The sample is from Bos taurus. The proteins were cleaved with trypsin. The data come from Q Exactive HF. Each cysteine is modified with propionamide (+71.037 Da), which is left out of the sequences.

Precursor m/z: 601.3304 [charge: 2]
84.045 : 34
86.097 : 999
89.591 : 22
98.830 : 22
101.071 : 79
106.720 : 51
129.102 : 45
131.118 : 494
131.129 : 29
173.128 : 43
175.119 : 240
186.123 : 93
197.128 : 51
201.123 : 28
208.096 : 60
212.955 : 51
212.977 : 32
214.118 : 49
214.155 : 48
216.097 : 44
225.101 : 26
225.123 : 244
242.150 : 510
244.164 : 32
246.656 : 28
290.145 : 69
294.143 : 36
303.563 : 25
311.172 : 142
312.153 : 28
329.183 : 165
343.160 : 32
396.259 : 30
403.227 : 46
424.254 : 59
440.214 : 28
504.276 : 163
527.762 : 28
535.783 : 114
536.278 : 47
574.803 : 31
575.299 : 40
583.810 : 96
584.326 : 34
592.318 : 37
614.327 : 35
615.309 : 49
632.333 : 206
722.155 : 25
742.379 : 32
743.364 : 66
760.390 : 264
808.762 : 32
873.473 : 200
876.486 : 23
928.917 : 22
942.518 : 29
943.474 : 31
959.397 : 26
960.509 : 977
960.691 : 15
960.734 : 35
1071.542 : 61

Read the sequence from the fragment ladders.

With a charge of 2+, the precursor at m/z 601.3304 amounts to 1200.646 Da as a neutral molecule.

y series, read from the C-terminus, beginning at water plus a proton (19.018):
y1 175.119: +156.101 = R
y2 290.145: +115.026 = D
y3 403.227: +113.082 = L/I
y4 504.276: +101.049 = T
y5 632.333: +128.057 = Q
y6 760.390: +128.057 = Q
y7 873.473: +113.083 = L/I
y8 960.509: +87.036 = S
Last y ion to whole peptide (MH+): 241.14 = maybe L/I + Q; order not shown

b ladder, starting at 1.007 for a proton, read from the N-terminus:
b2 242.150: +241.143 = maybe L/I + Q; order not shown
b3 329.183: +87.033 = S

That gives [241.143]SLQQTLDR; these steps do not settle the rest. L stands for leucine or isoleucine, which have the same mass.

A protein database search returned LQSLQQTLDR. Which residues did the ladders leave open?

241.143: LQ, 241.143 by calculation
Total: 1200.646 Da calculated, 1200.646 Da from the precursor.

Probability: 99%
Fragment matches: 84.045: imm Q-NH3, 86.097: imm L/I, 101.071: imm Q, 173.128: internal SL-CO, 175.119: y1+, 201.123: internal SL, 214.155: a2+, 216.097: internal QS, 225.123: b2-NH3+, 242.150: b2+, 290.145: y2+, 311.172: b3-H2O+, 312.153: b3-NH3+, 329.183: b3+, 403.227: y3+, 424.254: b4-H2O+, 504.276: y4+, 535.783: y9-H2O++, 536.278: y9-NH3++, 592.318: p-H2O++, 614.327: y5-H2O+, 615.309: y5-NH3+, 632.333: y5+, 742.379: y6-H2O+, 743.364: y6-NH3+, 760.390: y6+, 873.473: y7+, 943.474: y8-NH3+, 960.509: y8+, 1071.542: y9-NH3+